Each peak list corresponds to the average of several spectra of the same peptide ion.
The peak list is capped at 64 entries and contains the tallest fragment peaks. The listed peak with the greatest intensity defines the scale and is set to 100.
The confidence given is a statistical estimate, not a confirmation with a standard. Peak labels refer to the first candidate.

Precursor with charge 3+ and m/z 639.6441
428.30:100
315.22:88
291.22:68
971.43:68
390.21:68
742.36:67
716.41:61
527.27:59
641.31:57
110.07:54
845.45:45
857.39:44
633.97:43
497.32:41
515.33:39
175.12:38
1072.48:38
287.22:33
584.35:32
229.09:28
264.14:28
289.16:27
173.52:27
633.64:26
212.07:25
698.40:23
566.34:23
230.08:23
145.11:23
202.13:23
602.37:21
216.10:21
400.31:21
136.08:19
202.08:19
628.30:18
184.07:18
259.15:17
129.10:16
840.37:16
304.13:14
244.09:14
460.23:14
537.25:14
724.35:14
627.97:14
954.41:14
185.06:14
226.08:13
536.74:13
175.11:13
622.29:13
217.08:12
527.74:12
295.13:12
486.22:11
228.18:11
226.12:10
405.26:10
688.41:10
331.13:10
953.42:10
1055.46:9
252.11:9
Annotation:
175.12	y1 +R
289.16	y2 +N
390.21	y3 +T
527.27	y4 +H
264.14	y4++
641.31	y5 +N
742.36	y6 +T
857.39	y7 +D
971.43	y8 +N
486.22	y8++
1072.48	y9 +T
536.74	y9++
202.13	b1 +[+144.1021]-G
315.22	b2 +I
428.30	b3 +I
515.33	b4 +S
602.37	b5 +S
716.41	b6 +N
845.45	b7 +E
724.35	y6-H2O
840.37	y7-NH3
953.42	y8-H2O
954.41	y8-NH3
1055.46	y9-NH3
527.74	y9-H2O++
497.32	b4-H2O
584.35	b5-H2O
698.40	b6-H2O
287.22	a2
400.31	a3
688.41	a6
633.64	parent-H2O+++
633.97	parent-NH3+++
184.07	internal SN-H2O
202.08	internal SN
216.10	internal TN
217.08	internal DT
226.08	internal NE-H2O
230.08	internal ND
244.09	internal NE
252.11	internal NH
331.13	internal SNE
110.07	immonium H
145.11	intact tag
537.25	y9++ iso1
Peptide call: [+144.1021]-GIISSNETNDTNHTNR (firm)
Mods: an iTRAQ 4-plex tag on the N-terminus
Theoretical neutral mass: 1915.9106 Da
Source protein: MATH and LRR domain-containing protein PFE0570w (PFE0570w, Q8I3Z1)
Species: Plasmodium falciparum
Residues the ladder does not order: none

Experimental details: The sample derives from Plasmodium falciparum. MS2 fragmentation method: HCD.